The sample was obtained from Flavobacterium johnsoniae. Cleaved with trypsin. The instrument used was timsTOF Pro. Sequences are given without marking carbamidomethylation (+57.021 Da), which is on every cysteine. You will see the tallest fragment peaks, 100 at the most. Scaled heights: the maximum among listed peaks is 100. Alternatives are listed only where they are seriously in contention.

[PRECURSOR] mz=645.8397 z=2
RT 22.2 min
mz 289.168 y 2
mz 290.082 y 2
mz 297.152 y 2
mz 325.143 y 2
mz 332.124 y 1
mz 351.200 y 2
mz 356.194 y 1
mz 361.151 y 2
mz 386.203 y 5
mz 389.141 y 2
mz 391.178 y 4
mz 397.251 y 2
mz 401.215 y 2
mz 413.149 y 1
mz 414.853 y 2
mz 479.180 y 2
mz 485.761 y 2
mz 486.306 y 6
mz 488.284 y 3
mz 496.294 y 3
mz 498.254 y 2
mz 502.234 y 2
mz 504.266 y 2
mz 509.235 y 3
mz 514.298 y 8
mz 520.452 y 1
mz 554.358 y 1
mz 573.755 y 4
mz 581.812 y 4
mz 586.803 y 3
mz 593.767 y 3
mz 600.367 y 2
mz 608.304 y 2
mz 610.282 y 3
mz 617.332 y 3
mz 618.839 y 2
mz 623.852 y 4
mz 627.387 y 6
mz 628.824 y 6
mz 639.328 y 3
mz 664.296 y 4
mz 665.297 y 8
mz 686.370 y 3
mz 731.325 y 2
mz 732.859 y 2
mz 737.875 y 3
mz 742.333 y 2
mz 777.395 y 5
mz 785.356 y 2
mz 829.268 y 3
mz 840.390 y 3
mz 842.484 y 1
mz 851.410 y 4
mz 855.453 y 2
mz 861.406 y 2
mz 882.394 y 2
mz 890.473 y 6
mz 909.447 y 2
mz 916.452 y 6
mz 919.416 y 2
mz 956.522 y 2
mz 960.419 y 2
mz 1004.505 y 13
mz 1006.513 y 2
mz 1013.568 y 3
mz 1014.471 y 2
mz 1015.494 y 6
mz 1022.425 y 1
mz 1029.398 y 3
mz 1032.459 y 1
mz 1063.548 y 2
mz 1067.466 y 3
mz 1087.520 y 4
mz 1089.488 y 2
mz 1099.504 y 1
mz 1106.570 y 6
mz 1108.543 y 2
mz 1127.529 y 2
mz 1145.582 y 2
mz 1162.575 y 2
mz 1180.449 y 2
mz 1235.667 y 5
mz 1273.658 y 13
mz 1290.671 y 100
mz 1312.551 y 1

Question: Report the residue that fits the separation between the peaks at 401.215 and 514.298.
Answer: The residue matching the gap of 113.083 is leucine or isoleucine (L/I), residue mass 113.084.

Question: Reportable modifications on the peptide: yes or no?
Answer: Negative.

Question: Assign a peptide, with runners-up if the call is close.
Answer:
1) GKTNIICEVEK, almost certain

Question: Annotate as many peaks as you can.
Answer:
401.215	b4
486.306	a5
496.294	b5-H2O
504.266	y4
514.298	b5
617.332	y10^2
627.387	b6
664.296	y5
777.395	y6
890.473	y7
916.452	b8
1004.505	y8
1127.529	b10-NH3
1290.671	p